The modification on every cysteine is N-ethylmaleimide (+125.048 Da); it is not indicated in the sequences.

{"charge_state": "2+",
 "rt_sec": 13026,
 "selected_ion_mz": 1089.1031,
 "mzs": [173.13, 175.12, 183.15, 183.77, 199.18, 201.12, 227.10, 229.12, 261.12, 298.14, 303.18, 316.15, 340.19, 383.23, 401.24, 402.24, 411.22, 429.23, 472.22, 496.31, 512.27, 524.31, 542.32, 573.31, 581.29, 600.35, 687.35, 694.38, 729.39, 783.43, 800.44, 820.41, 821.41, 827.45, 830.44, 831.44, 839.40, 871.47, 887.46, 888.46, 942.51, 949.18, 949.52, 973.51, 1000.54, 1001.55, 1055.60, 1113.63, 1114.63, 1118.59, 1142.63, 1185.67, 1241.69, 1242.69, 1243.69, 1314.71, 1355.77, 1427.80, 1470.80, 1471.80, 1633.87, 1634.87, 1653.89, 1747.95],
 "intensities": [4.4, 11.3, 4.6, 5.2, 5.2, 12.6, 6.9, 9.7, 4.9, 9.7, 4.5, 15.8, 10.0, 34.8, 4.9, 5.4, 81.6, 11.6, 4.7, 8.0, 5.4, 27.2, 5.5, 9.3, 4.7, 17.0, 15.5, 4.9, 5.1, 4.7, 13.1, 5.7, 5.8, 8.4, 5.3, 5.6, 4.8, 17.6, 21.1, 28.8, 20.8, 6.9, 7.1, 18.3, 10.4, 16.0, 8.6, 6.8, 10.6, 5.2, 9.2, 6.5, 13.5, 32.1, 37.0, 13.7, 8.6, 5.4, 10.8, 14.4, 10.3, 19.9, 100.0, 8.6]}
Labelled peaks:
  175.12 y1
  303.18 y2
  402.24 y3
  573.31 y5
  687.35 y6
  800.44 y7
  871.47 y8
  942.51 y9
  1055.60 y10
  1142.63 y11
  1243.69 y12
  1314.71 y13
  1427.80 y14
  1653.89 y16
  827.45 y16++
  298.14 b3
  411.22 b4
  524.31 b5
  383.23 a4
  496.31 a5
  173.13 SL-CO internal
  201.12 SL internal
  227.10 PE internal
  340.19 IPE internal
  512.27 PELAT internal
Best match: (pyro)-QSVLIPELATSLAALNGNVQR, 99%
Elemental formula: C95H161N27O31 | Precursor error: +3.0 ppm | Share of listed intensity explained: 55% | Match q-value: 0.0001 | Source protein: LP02352p (Dmel\CG18596, Q9VD22) | Location: 940-960 | Protein's organism: Drosophila melanogaster | Observed mass: 2176.192 Da

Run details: Organism: Drosophila melanogaster. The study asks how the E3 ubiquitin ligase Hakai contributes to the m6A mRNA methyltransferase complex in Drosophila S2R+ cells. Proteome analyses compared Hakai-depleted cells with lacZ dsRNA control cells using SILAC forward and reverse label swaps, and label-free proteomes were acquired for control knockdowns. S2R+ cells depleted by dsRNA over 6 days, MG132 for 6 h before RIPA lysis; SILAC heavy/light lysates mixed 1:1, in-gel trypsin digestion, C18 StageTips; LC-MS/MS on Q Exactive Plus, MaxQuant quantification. Recorded for this sample: strain: S2R+; material: cells; genotype: control knockdown (lacZ dsRNA). The protein sample was treated with trypsin for digestion. Which instrument and fragmentation? Q Exactive Plus and HCD.